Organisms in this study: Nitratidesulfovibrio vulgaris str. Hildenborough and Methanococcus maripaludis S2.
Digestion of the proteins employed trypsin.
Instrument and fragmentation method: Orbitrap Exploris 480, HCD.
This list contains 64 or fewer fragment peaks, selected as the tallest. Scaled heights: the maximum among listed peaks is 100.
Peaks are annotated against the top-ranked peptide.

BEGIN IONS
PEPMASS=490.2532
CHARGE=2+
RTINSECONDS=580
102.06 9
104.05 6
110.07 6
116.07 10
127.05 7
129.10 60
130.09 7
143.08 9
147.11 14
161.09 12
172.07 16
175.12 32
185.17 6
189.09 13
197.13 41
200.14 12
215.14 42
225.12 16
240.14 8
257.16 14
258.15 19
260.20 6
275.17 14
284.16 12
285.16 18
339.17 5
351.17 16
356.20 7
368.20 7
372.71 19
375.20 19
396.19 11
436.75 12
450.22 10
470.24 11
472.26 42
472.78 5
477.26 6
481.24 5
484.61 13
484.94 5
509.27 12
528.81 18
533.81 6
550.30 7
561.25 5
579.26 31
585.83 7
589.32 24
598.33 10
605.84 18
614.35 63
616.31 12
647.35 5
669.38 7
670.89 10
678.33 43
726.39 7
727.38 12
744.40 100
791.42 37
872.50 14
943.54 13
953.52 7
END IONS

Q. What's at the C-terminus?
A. Lysine (K).

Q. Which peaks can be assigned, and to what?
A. {"147.11": "y1+ +K", "450.22": "y4+ +SSE", "579.26": "y5+ +E", "678.33": "y6+ +V", "791.42": "y7+ +L", "189.09": "b2+ +ST", "129.10": "y1-H2O+", "130.09": "y1-NH3+", "258.15": "y2-H2O+", "561.25": "y5-H2O+", "284.16": "b3-H2O+", "161.09": "a2+", "102.06": "imm(E)"}

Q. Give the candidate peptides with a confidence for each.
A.
- STLVESSEK - near certain
Apparently also in the isolation window: ELGNLAKPTRDQK (3+), giving y2+ 275.17, y5+ 647.35, y6+ 744.40, y7+ 872.50, y8+ 943.54